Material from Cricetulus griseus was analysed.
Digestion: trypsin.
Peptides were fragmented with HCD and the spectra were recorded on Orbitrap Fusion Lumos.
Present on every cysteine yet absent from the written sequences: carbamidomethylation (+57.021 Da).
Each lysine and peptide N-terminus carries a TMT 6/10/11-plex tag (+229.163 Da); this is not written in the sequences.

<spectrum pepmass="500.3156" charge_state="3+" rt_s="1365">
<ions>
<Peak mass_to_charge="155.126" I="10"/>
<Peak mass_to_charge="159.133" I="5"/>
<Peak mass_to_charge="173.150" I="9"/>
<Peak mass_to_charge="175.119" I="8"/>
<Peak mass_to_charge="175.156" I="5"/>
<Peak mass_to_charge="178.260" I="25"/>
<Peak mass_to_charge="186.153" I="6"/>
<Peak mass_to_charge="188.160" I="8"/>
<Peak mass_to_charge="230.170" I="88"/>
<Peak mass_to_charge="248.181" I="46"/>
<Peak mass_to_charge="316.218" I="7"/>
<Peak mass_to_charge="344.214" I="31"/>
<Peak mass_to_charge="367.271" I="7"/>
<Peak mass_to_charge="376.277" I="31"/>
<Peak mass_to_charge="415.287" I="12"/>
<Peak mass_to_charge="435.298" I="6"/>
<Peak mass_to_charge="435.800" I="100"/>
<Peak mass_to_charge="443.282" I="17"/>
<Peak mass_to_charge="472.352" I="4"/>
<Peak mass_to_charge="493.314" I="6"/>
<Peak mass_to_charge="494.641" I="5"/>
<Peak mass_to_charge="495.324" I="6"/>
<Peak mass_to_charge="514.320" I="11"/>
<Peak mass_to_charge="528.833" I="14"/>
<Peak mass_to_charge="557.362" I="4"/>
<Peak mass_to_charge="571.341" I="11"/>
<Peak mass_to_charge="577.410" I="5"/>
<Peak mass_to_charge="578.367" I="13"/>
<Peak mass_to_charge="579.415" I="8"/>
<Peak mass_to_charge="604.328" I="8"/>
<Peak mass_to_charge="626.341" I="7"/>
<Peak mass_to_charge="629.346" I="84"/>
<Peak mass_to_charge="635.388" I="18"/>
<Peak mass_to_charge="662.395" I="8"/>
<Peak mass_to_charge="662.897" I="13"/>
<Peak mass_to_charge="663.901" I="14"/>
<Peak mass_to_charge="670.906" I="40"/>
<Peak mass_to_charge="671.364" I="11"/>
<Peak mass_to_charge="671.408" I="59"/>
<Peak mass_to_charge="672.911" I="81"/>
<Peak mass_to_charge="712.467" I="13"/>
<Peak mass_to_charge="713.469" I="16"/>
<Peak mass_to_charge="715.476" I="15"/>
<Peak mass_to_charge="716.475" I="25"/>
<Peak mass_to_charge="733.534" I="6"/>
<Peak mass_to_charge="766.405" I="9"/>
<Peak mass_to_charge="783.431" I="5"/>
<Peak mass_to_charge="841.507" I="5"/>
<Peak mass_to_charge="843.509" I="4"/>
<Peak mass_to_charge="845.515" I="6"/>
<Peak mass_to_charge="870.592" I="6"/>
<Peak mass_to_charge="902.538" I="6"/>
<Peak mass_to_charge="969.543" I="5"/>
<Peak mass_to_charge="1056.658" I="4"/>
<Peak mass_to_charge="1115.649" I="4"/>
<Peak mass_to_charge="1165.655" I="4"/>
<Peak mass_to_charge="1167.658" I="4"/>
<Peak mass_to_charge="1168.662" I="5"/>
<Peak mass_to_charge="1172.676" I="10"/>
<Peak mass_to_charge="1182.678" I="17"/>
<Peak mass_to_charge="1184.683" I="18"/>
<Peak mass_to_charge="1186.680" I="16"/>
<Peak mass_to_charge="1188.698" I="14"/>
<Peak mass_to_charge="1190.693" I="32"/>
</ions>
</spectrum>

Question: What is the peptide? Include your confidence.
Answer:
- NVADHKK 0.99

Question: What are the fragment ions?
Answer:
| m/z | ion |
|---|---|
| 230.170 | whole tag |
| 316.218 | a1 |
| 344.214 | b1 |
| 367.271 | y2++ |
| 376.277 | y1 |
| 415.287 | a2 |
| 435.800 | y3++ |
| 443.282 | b2 |
| 493.314 | y4++ |
| 494.641 | precursor-NH3+++ |
| 514.320 | b3 |
| 528.833 | y5++ |
| 578.367 | y6++ |
| 629.346 | b4 |
| 733.534 | y2 |
| 766.405 | b5 |
| 870.592 | y3 |
| 1056.658 | y5 |

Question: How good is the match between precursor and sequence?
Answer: The calculated m/z equals 500.3151; accordingly, the error equals +0.9 ppm.

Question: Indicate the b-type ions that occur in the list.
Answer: b1, b2, b3, b4 and b5.

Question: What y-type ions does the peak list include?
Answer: y1, y2, y3, y4, y5 and y6.

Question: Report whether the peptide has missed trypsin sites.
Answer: Yes, 1; the enzyme did not cut after K6.